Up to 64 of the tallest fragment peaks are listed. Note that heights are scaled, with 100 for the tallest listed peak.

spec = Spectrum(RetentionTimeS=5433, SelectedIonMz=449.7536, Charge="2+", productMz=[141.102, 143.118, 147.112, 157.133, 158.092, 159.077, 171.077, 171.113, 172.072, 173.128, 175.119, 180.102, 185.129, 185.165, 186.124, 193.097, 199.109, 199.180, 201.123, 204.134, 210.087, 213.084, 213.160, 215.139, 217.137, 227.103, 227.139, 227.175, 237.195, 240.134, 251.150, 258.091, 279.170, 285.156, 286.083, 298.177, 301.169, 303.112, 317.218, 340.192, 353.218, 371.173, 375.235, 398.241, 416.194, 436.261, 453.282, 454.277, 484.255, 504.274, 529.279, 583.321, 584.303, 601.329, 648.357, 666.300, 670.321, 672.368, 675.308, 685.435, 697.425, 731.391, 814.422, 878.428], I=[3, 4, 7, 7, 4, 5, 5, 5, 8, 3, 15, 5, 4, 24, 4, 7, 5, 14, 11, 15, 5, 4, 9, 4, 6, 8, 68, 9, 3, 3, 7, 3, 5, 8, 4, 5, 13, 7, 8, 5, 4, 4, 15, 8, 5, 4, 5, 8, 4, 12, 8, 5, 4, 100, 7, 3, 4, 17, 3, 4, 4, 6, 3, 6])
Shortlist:
  (ac)-ALAPELSR: 99%
Modifications: acetylation on the N-terminus
Molecular formula: C39H67N11O13
Precursor error: +0.7 ppm
Bonds covered: 5 of 7
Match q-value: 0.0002
Stretches of unproven order: A1-L2, L6-S7
Peak assignments: y5 = 601.329 | b2 = 227.139 | y6 = 672.368 | y3 = 375.235 | y1 = 175.119 | y5++ = 301.169 | y4 = 504.274 | internal LS = 201.123 | internal PE = 227.103 | internal LA-CO = 157.133 | internal PE-CO = 199.109 | y5-H2O = 583.321 | b3 = 298.177 | y5-NH3 = 584.303 | y1-NH3 = 158.092 | internal LA = 185.129 | internal LS-CO = 173.128
Apparently also in the isolation window: LLGNMIVIM(ox)M(ox)GHHLGK, 4+, precursor 449.74. Ions: y1 = 147.112 | y2 = 204.134 | b2 = 227.175 | y3 = 317.218 | b4 = 398.241 | y4 = 454.277 | b5 = 529.279 | y6 = 648.357

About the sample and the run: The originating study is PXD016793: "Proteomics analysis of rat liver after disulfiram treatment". The sample originates from Rattus norvegicus. Recorded for this sample: strain: Sprague-Dawley; material: liver; treatment: none (standard diet alone); dose: 0 mg/kg body weight; medium: standard diet; time: 12 weeks. Cleaved with trypsin. Instrument: Q Exactive (fragmentation by HCD).